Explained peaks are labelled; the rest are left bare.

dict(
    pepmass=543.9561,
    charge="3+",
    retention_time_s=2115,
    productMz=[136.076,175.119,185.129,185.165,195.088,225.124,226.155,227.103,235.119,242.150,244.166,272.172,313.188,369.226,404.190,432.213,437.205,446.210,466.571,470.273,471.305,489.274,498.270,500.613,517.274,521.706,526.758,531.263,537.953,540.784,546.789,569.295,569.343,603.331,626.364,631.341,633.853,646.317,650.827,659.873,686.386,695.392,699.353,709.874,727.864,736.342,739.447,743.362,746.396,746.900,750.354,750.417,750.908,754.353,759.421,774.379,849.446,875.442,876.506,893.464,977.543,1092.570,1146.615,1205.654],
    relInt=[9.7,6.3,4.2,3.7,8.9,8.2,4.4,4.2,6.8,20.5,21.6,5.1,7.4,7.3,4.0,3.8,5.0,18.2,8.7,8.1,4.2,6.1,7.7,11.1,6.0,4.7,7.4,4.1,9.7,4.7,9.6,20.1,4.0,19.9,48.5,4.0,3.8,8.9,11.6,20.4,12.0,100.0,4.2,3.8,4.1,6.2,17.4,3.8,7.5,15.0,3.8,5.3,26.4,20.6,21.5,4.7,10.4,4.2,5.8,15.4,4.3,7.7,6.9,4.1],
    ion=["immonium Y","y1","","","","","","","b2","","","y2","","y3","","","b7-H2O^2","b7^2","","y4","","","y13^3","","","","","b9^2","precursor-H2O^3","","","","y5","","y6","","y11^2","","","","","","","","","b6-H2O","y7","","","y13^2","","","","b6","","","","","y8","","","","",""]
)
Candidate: HPEVYQHLGVTPPR - 0.99
Molecular formula: C74H112N22O20 | Precursor mass error: +2.5 ppm | Explained intensity: 30% | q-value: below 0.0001 | Protein's organism: Cricetulus griseus | Measured neutral mass: 1628.846 Da
Looks chimeric with: IQALLDKYNAEKPK, 3+, precursor 544.31. Ions: b2 (242.15), y2 (244.17), b3 (313.19), y6 (686.39), y7 (849.45), y8 (977.54), y9 (1092.57), y10 (1205.65)

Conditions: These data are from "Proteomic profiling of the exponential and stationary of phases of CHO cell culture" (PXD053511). Organism of origin: Cricetulus griseus. Recorded for this sample: strain: CHO-K1GS (non-antibody producing); material: cell pellet; medium: CD FortiCHO with 4 mM L-glutamine; treatment: cycloheximide before harvest; dose: 100 µg/ml for 5 min; time: 96 h (exponential phase). Digestion was done with trypsin. The instrument was Orbitrap Eclipse, and the fragmentation method was HCD.